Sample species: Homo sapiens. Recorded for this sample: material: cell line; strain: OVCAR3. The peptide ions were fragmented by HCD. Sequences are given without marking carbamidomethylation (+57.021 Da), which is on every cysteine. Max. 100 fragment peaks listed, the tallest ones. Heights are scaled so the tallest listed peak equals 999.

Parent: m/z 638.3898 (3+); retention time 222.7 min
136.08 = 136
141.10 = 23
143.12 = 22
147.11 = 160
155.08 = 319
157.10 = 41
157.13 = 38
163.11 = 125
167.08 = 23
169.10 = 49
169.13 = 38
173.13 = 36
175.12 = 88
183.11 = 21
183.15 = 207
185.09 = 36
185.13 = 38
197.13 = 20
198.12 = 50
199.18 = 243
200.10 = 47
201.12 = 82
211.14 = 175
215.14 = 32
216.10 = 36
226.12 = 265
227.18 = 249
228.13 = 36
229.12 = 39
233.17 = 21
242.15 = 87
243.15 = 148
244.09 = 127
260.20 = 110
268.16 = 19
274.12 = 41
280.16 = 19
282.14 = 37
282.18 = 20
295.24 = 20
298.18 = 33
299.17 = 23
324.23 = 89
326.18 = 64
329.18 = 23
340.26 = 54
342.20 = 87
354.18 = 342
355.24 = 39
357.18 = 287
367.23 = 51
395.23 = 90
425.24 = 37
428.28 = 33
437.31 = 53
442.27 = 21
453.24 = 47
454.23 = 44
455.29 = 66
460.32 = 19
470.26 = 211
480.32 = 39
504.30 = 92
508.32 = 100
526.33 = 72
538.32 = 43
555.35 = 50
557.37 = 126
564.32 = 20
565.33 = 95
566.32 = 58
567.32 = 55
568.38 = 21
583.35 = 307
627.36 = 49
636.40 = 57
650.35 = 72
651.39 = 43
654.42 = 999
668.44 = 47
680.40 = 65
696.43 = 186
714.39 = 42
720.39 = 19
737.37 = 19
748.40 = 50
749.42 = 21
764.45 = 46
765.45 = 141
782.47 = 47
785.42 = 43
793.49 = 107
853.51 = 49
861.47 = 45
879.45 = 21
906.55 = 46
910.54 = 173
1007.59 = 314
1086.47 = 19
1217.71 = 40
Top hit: ILIQDIPLPGAQPPSILK, secure, 99%
Elemental formula: C90H153N21O24
Calculated monoisotopic mass: 1912.1397 Da
Precursor mass error: +4.1 ppm
Intensity explained: 75%
Bonds covered: 14 of 17
Taxon: Homo sapiens
Residues the ladder does not order: Q4-D5, S15-I16
Marked peaks: 654.42 = y6+ | 354.18 = int. PGAQ | 155.08 = int. PG | 1007.59 = y10+ | 583.35 = b5+ | 357.18 = int. IQD | 226.12 = int. QP | 227.18 = b2+ | 199.18 = a2+ | 470.26 = int. LIQD | 183.15 = int. IP-CO | 696.43 = b6+ | 211.14 = int. IP | 910.54 = y9+ | 147.11 = y1+ | 765.45 = y7-NH3+ | 244.09 = int. QD | 557.37 = y5+ | 260.20 = y2+ | 793.49 = b7+ | 508.32 = int. PPSIL | 565.33 = b5-H2O+ | 504.30 = y10++ | 395.23 = int. PPSI | 324.23 = int. IPL | 242.15 = int. IQ | 201.12 = int. SI | 566.32 = b5-NH3+ | 636.40 = y6-H2O+ | 340.26 = b3+ | 198.12 = int. QP-CO | 555.35 = a5+ | 853.51 = y8+ | 200.10 = int. AQ | 782.47 = y7+ | 668.44 = a6+ | 454.23 = int. QDIP | 157.10 = int. PS-CO | 1217.71 = y12+ | 229.12 = int. DI | 355.24 = int. LIQ | 282.14 = int. PPS | 173.13 = int. SI-CO | 185.09 = int. PS | 216.10 = int. QD-CO | 298.18 = int. PSI | 167.08 = int. PS-H2O | 183.11 = int. SI-H2O | 280.16 = int. PSI-H2O | 268.16 = int. LPG | 460.32 = y4+